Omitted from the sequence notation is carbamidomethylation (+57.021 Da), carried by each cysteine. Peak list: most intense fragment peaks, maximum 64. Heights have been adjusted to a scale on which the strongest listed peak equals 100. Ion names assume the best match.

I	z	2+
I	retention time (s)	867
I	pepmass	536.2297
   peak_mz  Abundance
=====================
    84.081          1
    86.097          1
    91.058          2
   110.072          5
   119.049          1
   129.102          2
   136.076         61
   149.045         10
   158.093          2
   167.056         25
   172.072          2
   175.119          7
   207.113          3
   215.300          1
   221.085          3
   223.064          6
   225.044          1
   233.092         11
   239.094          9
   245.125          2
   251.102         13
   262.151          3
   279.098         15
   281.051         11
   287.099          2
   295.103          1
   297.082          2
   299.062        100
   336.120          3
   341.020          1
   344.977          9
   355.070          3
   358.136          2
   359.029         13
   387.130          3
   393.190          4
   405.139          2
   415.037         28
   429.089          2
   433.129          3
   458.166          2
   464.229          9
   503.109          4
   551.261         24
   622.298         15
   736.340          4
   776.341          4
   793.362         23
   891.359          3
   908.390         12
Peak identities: y1 +R 175.119, y2 +S 262.151, y3 +M 393.190, y4 +A 464.229, y5 +S 551.261, y6 +A 622.298, y7 +N 736.340, y8 +G 793.362, y9 +D 908.390, b2 +YD 279.098, b3 +G 336.120, y1-NH3 158.093, y2-NH3 245.125, y8-NH3 776.341, y9-NH3 891.359, a2 251.102, GN internal 172.072, DGN internal 287.099, DGNA internal 358.136, immonium Y 136.076
Peptide: YDGNASAMSR
P(correct): 99%
Next best: none close
Chemical formula: C42H66N14O17S
Monoisotopic mass: 1070.4451 Da
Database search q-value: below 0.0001
Source protein: Uncharacterized protein (FRAAL2787, Q0RM21)

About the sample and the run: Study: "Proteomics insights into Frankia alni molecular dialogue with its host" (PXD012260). Organism of origin: Frankia alni ACN14a. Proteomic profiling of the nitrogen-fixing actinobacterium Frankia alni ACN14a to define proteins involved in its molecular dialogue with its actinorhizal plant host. Recorded for this sample: strain: ACN14a. Protein cleavage by trypsin. The instrument was Q Exactive.